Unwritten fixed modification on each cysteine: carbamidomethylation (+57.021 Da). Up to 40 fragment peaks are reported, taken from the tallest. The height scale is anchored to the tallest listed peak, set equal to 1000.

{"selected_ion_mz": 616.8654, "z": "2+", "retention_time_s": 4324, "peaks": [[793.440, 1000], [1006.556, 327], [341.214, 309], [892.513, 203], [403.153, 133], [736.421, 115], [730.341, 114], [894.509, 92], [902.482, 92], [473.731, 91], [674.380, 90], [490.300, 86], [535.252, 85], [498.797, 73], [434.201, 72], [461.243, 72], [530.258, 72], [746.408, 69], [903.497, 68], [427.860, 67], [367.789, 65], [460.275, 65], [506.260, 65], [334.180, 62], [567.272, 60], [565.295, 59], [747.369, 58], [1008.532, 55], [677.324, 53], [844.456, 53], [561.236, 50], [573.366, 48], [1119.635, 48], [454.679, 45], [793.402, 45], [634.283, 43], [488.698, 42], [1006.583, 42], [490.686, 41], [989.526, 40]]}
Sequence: LLNVGYIEALK - 0.99
Molecular formula: C58H97N13O16 | Calculated mass: 1231.7176 Da | Intensity explained: 54% | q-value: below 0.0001 | Protein's organism: Bos taurus | Neutral mass: 1231.716 Da
Explained peaks: b3 = 341.214; internal NVGY = 434.201; y4 = 460.275; y5 = 573.366; y6 = 736.421; y7 = 793.440; y8 = 892.513; b8 = 902.482; y9-NH3 = 989.526; y9 = 1006.556; y10 = 1119.635

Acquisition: The sample is from Bos taurus. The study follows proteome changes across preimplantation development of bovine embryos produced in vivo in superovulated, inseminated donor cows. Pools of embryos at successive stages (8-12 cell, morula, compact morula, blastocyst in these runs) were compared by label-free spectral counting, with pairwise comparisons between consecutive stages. Cleaved with trypsin. Which instrument? timsTOF Pro.